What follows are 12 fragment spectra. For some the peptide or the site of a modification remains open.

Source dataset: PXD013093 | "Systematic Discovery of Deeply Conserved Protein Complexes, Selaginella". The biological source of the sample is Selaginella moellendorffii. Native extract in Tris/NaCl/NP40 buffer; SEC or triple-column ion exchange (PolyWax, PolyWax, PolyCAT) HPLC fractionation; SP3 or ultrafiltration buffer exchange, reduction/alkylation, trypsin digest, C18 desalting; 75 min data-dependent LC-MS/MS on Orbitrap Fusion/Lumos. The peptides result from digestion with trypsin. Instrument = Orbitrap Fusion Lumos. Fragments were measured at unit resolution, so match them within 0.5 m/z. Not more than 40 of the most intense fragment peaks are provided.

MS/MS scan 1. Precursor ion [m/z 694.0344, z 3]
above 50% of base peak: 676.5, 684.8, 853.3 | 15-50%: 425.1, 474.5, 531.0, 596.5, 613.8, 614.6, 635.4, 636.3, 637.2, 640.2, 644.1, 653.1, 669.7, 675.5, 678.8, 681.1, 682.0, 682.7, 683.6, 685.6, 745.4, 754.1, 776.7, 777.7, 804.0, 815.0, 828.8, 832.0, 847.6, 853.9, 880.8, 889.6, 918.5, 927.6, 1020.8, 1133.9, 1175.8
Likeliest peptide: RDDLPGGHVIMLGGDSLSLK
P(correct): 0.90
Other candidates: nothing close
PTMs: none
Share of listed intensity explained: 38%
Bonds covered: 7 of 19
Observed mass: 2079.081 Da
What each peak is: 425.1 [b8 2+]; 474.5 [b9 2+]; 531.0 [b10 2+]; 596.5 [b11 2+]; 644.1 [b12-H2O 2+]; 653.1 [b12 2+]; 683.6 [a7]; 685.6 [y13 2+]; 776.7 [y8]; 777.7 [y8 isotope]; 847.6 [y17 2+]; 889.6 [y9]; 1020.8 [y10]; 1133.9 [y11]

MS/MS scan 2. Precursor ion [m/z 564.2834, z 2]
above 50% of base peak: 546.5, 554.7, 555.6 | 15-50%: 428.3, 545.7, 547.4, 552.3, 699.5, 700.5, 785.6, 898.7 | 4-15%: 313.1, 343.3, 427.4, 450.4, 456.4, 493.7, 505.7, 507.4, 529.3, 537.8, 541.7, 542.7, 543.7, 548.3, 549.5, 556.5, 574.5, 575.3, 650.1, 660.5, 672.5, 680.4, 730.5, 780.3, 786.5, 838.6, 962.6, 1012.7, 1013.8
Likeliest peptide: EDLENAILGGP
P(correct): 0.40
Other candidates: nothing close
Observed mass: 1126.552 Da
What each peak is: 343.3 [y4]; 456.4 [y5]; 555.6 [prec-H2O 2+]; 672.5 [b6]; 785.6 [b7]; 786.5 [b7 isotope]; 898.7 [b8]; 1012.7 [b10]; 1013.8 [b10 isotope]

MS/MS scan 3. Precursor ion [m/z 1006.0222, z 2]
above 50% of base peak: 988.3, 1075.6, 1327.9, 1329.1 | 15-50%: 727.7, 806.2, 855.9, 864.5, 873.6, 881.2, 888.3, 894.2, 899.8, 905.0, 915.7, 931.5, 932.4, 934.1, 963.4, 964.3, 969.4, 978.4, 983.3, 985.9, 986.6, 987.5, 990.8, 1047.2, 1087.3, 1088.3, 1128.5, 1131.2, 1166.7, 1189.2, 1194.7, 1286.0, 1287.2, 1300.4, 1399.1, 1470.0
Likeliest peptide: not identified
Observed mass: 2010.030 Da

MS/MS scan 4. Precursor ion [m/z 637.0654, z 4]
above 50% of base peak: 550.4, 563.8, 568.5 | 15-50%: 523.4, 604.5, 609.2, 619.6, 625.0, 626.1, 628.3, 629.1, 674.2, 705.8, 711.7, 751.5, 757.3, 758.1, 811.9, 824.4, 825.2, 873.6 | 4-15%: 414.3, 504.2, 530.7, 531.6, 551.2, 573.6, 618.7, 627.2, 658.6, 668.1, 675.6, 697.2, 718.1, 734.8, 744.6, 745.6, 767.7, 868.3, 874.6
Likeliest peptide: IYHIENVHFHMPSEHTIDGIR
P(correct): 0.65
Other candidates: nothing close
Observed mass: 2544.232 Da
What each peak is: 414.3 [b3]; 504.2 [b8 2+]; 628.3 [y11 2+]; 674.2 [y6]; 697.2 [y12 2+]; 711.7 [b11 2+ or y18 3+]; 757.3 [y19 3+]; 868.3 [b14 2+]

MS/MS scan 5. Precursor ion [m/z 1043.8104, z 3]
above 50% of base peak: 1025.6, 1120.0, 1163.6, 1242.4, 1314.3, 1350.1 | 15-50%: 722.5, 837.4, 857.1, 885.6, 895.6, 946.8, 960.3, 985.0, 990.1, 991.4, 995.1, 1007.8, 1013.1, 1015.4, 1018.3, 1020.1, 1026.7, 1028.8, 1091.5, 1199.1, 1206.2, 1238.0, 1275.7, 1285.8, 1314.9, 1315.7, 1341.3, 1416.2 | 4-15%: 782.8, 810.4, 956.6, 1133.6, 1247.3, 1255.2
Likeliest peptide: ASDSAAGSSASGSDPAVLANASDVSHFGYFQR
P(correct): 0.60
Other candidates: nothing close
Observed mass: 3128.409 Da
What each peak is: 885.6 [b21-H2O 2+]; 990.1 [y18 2+]; 991.4 [y30 3+]; 1120.0 [y21 2+]; 1242.4 [y24 2+]; 1285.8 [y25 2+]; 1314.3 [y26 2+]

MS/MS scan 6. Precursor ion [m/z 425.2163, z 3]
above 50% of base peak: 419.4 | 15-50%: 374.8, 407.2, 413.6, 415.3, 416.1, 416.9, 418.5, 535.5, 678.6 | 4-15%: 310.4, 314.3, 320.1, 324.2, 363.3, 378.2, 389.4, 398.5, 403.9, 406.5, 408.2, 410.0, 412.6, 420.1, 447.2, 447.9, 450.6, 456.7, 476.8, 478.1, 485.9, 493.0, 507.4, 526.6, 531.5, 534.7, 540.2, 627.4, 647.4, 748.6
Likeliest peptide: no confident match
Observed mass: 1272.627 Da

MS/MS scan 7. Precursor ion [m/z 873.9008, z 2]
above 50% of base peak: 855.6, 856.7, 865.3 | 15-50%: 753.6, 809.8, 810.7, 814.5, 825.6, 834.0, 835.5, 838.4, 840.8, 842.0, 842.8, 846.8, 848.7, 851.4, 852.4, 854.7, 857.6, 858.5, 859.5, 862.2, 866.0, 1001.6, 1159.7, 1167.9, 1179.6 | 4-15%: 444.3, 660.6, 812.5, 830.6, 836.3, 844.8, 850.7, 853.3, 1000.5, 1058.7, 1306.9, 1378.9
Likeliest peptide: QIQAM[+15.9949]TGEPGNC[+57.0215]PATR
P(correct): 0.85
Other candidates: nothing close
PTMs: oxidation on M5 and carbamidomethylation on C12
Share of listed intensity explained: 18%
Bonds covered: 6 of 15
Observed mass: 1745.787 Da
What each peak is: 444.3 [y4]; 753.6 [y14 2+]; 809.8 [y15 2+]; 865.3 [prec-H2O 2+]; 1001.6 [y9]; 1058.7 [y10]; 1159.7 [y11]

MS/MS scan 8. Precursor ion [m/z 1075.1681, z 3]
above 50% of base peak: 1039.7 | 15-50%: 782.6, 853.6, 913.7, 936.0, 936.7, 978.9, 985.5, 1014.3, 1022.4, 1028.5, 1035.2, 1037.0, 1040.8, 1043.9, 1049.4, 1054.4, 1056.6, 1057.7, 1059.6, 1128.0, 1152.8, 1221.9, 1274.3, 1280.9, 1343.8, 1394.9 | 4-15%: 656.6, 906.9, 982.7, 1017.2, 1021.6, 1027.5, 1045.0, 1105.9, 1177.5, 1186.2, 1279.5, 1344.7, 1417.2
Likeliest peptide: none found
Observed mass: 3222.482 Da

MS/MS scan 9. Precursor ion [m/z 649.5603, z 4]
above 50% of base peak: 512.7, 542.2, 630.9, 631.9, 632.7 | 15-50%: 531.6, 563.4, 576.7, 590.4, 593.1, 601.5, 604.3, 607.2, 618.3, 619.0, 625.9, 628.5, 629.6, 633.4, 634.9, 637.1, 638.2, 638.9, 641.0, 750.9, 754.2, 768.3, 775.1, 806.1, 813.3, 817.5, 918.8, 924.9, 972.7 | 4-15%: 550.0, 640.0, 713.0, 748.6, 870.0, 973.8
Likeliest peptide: no reliable match
Observed mass: 2594.212 Da

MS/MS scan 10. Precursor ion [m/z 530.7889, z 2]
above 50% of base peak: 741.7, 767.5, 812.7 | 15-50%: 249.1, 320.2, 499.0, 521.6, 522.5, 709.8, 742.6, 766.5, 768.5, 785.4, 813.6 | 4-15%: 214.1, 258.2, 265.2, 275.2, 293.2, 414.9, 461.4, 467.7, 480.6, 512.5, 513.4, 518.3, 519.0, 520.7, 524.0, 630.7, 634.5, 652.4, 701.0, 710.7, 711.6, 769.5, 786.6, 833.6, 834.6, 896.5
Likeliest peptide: no peptide assigned
Observed mass: 1059.563 Da

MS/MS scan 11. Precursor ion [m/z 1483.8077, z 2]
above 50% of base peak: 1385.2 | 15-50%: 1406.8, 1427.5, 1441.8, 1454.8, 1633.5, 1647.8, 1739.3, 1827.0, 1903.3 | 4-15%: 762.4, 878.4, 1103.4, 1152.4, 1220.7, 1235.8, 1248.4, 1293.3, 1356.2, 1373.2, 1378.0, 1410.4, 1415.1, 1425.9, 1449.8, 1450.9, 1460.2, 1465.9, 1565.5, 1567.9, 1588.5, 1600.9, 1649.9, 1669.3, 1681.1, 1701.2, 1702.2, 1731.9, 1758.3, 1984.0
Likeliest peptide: unidentified
Observed mass: 2965.601 Da

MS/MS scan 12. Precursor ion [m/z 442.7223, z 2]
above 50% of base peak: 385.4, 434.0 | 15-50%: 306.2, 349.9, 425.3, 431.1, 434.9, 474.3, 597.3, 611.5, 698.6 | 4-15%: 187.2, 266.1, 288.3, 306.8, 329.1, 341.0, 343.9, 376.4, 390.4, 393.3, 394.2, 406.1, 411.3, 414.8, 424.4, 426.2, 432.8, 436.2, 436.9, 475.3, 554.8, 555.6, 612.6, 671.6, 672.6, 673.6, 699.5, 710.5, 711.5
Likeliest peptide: DASHWIR
P(correct): 0.95
Other candidates: nothing close
PTMs: none
Share of listed intensity explained: 69%
Bonds covered: 6 of 6
From protein: Agglutinin domain-containing protein (SELMODRAFT_447143, D8SX47)
Taxon: Selaginella moellendorffii
Observed mass: 883.430 Da
What each peak is: 187.2 [b2]; 288.3 [y2]; 306.2 [y4 2+]; 341.0 [y5-H2O 2+]; 349.9 [y5 2+]; 385.4 [y6 2+]; 393.3 [b4-H2O]; 411.3 [b4]; 434.0 [prec-H2O 2+]; 474.3 [y3]; 475.3 [y3 isotope]; 597.3 [b5]; 611.5 [y4]; 698.6 [y5]; 699.5 [y5 isotope]; 710.5 [b6]; 711.5 [b6 isotope]